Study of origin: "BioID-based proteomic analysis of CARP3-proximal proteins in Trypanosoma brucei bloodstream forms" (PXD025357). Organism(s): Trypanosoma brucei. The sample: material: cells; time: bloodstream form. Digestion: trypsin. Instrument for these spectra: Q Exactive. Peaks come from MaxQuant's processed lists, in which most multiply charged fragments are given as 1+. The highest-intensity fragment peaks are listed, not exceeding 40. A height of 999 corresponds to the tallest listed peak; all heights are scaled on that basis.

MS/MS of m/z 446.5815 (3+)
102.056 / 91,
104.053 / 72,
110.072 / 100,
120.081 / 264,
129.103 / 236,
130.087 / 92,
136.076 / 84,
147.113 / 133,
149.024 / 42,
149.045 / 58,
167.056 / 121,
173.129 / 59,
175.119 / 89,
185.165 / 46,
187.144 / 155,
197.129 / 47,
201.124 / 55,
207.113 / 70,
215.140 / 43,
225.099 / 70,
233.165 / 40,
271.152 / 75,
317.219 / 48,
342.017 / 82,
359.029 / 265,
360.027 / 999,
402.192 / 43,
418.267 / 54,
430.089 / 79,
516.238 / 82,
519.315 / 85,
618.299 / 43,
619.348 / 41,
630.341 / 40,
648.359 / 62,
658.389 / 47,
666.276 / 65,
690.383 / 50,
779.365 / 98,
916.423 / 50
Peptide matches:
1) TLKEFAETTGLK, probability 99%
Modified residues: none | Molecular formula: C60H100N14O20 | Monoisotopic mass: 1336.7238 Da | Error: -0.9 ppm | Share of listed intensity explained: 35% | Cleavages seen: 7 of 11 | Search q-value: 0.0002 | Protein match: GTPase activating protein, putative (Tb10.6k15.2930, Q38AJ6) | Species: Trypanosoma brucei | Residues whose order the peaks leave open: T1-L2, K3-F5, G10-L11
Peak labels: 147.113 = y1 +K, 317.219 = y3 +GL, 418.267 = y4 +T, 519.315 = y5 +T, 648.359 = y6 +E, 215.140 = b2 +TL, 619.348 = b5 +KEF, 690.383 = b6 +A, 129.103 = y1-H2O, 130.087 = y1-NH3, 201.124 = y4-NH3++, 630.341 = y6-H2O, 197.129 = b2-H2O, 187.144 = a2, 102.056 = immonium E, 120.081 = immonium F